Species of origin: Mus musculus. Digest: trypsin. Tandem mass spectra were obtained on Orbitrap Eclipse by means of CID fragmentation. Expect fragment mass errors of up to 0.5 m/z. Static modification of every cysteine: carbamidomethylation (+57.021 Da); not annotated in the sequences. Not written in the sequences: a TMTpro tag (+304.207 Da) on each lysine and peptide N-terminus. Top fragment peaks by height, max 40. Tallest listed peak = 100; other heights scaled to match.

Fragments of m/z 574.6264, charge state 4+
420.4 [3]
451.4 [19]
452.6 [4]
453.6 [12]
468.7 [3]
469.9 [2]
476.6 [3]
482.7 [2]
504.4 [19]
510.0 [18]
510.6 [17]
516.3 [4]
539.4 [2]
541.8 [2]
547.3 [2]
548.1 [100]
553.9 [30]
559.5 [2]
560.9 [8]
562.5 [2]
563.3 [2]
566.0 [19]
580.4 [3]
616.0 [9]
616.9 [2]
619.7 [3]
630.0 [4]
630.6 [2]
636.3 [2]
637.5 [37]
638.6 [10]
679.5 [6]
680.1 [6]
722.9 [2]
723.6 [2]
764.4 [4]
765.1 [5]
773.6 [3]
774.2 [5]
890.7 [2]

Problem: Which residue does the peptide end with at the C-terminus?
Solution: Lysine (K).

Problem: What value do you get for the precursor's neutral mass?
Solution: Subtract 1.00728 from the m/z and multiply the result by 4: 2294.476 Da.

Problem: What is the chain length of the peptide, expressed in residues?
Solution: Its length is 13 residues.

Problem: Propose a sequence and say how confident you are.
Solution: VVKPLLVSTLGEK
Probability: 0.99
Not ruled out: none in contention

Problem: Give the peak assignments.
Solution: y(1) at 451.4, y(1) iso1 at 452.6, y(7)-18^2 or y(7)-17^2 at 510.6, y(2) at 580.4, b(6)^2 at 630.0, y(3) at 637.5, y(3) iso1 at 638.6, b(7)^2 at 679.5, b(9)^2 at 773.6

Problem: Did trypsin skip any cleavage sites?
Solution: Missed cleavages: none.

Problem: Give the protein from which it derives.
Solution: Methyl-CpG-binding protein 2 (Mecp2, Q9Z2D6), residues 319 to 331.

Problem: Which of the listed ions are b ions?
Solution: b6, b7 and b9.

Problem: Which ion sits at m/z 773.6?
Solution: For m/z 773.6, the assignment is b(9)^2: the first 9 residues (VVKPLLVST), charge 2+.